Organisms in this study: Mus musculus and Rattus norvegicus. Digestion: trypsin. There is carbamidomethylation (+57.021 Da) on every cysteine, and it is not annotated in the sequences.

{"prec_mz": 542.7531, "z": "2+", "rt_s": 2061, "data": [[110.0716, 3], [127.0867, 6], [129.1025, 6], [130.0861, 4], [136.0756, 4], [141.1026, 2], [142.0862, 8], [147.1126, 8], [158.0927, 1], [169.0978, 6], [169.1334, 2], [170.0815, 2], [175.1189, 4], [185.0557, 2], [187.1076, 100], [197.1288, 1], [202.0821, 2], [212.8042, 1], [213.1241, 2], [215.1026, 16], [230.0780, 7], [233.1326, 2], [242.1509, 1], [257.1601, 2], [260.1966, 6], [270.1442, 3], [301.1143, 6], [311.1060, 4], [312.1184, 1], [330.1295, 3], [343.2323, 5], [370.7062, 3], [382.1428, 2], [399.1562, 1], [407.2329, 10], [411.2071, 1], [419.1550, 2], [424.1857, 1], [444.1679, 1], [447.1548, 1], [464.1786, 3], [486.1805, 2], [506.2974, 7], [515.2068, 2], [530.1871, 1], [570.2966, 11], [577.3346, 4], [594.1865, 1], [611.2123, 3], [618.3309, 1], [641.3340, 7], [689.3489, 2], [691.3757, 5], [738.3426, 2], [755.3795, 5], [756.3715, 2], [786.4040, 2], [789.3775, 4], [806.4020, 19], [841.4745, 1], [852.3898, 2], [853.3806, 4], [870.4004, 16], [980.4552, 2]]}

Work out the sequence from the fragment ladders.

From precursor m/z 542.7531 and charge 2+, the neutral mass comes to 1083.492 Da.

y fragments, read from the C-terminus, starting with one water and one proton (19.018):
y1 147.1126: +128.0948 = K
y2 260.1966: +113.0840 = L/I
y3 407.2329: +147.0363 = M(+15.99)
y4 570.2966: +163.0637 = Y
y5 641.3340: +71.0374 = A
y6 755.3795: +114.0455 = N
y7 870.4004: +115.0209 = D
Between the last y ion and the whole peptide (MH+): 214.10 = possibly D + V

b ladder, starting at 1.007 for a proton, read from the N-terminus:
b2 215.1026: +214.0953 = possibly D + V
b3 330.1295: +115.0269 = D
b4 444.1679: +114.0384 = N
b5 515.2068: +71.0389 = A

That gives <214.0953>DNAYM(+15.99)LK; these steps do not settle the rest. L is written for L/I.

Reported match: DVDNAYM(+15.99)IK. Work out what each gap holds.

The gap of 214.0953 is DV, calculated 214.095.
The whole peptide comes to 1083.491 Da, against 1083.492 measured.

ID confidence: 99%
What each peak is:
mz,ion
129.10,y1-18
130.09,y1-17
136.08,imm Y
147.11,y1
187.11,a2
202.08,internal-DN-28
215.10,b2
230.08,internal-DN
260.20,y2
301.11,internal-DNA
311.11,internal-YM(+15.99)
312.12,b3-18
330.13,b3
343.23,y3-64
382.14,internal-AYM(+15.99)
407.23,y3
444.17,b4
464.18,internal-DNAY
506.30,y4-64
515.21,b5
570.30,y4
577.33,y5-64
641.33,y5
691.38,y6-64
738.34,y6-17
755.38,y6
806.40,y7-64
852.39,y7-18
853.38,y7-17
870.40,y7